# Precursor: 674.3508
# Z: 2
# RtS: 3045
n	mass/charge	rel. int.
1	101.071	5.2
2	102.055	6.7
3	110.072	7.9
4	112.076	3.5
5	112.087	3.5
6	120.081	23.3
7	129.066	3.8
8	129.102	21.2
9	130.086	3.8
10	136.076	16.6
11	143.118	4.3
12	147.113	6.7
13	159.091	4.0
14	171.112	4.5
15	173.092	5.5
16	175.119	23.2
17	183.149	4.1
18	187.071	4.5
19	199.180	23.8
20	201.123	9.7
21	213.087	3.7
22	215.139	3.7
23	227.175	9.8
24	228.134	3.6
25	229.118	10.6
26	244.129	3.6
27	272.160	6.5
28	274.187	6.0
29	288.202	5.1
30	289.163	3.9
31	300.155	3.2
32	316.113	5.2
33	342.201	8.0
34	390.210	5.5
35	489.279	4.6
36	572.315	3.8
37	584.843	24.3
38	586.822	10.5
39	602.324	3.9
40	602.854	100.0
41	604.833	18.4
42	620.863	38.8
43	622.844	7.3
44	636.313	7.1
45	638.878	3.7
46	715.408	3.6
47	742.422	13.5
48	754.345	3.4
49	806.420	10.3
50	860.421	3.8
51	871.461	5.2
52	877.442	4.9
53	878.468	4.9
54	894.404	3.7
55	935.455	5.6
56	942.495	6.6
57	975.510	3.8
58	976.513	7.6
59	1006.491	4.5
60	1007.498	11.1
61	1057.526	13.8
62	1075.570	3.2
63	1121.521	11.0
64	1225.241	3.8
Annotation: 175.119: y1 +R, 289.163: y3 +GG, 390.210: y4 +T, 489.279: y5 +V, 636.313: y6 +M[+15.9949], 806.420: y8 +GL, 935.455: y9 +E, 1006.491: y10 +A, 1121.521: y11 +D, 227.175: b2 +LL, 342.201: b3 +D, 572.315: y6-CH4SO, 742.422: y8-CH4SO, 871.461: y9-CH4SO, 942.495: y10-CH4SO, 1057.526: y11-CH4SO, 199.180: a2, 102.055: E immonium, 112.087: R-NH3 immonium
Potential peptides:
1) LLDAEGLM[+15.9949]VTGGR (99%)
Modifications: oxidation on M8 | Calculated mass: 1346.6864 Da | Error: +0.5 ppm | Intensity explained: 28% | Bonds covered: 9 of 12 | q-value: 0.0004 | Order not shown by the fragments: G6-L7

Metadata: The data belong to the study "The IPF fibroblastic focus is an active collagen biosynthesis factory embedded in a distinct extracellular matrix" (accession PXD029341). The sample was taken from Homo sapiens. Experimental condition: material: lung tissue, laser capture microdissected; clinical group: non-fibrotic control. The protein sample was treated with trypsin for digestion. Instrument: Q Exactive HF (fragmentation by HCD).